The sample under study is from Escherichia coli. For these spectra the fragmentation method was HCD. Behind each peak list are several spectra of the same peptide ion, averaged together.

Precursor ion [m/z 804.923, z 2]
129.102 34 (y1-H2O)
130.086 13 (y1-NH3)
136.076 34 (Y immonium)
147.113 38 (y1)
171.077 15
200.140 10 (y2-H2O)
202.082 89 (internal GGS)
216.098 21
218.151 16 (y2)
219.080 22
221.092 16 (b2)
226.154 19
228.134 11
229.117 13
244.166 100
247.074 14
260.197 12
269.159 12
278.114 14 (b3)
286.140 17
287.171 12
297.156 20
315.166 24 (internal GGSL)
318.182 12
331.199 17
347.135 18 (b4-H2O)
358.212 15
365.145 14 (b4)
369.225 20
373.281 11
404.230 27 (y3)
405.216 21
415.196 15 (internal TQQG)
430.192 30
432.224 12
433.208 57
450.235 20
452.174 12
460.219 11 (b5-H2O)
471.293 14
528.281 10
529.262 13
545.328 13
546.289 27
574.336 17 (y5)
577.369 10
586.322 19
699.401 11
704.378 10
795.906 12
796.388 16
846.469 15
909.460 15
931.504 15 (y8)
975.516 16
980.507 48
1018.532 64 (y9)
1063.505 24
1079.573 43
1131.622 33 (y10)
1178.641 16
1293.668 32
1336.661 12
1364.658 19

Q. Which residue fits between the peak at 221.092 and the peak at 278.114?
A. Taking the difference yields 57.022, in agreement with glycine (G), residue mass 57.021.

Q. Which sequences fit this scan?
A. YGGSLLSTQQGLWAK
P(correct): 99%

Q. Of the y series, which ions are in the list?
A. y1, y2, y3, y5, y8, y9 and y10.

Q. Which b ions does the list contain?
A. b2, b3 and b4.

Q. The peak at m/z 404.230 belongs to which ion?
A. m/z 404.230 represents y3, namely the last 3 residues (WAK), charge 1+.